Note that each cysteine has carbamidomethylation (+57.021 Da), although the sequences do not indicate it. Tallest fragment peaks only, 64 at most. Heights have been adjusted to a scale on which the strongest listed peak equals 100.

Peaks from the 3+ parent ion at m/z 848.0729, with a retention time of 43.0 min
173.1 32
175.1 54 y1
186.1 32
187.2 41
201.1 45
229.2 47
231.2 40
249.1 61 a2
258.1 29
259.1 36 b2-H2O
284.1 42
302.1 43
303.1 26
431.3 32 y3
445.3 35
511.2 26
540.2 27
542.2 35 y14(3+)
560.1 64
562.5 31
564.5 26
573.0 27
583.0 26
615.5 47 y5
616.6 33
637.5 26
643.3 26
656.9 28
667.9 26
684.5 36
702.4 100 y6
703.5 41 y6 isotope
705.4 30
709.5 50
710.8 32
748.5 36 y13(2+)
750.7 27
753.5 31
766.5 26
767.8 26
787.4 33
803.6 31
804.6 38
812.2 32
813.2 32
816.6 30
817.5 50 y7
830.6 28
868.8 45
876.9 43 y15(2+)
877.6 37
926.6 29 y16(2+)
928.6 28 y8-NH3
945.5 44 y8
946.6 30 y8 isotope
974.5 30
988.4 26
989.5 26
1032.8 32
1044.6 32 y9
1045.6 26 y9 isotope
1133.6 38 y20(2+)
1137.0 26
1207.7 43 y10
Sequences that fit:
- EFGEDLVEQNSSYVQDSPSKKR (99%)
Modified residues: none
Chemical formula: C108H168N30O41
Precursor mass error: -0.6 ppm
Bond coverage: 13 of 21
Protein's organism: Mus musculus
Observed mass: 2541.197 Da
Stretches of unproven order: E1-F2, G3-L6, N10-S12, P18-S19

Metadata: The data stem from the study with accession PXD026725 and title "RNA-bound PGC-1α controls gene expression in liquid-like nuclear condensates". The analysed material came from Mus musculus. Digested with trypsin. Fragments were measured at unit resolution, so match them within 0.5 m/z.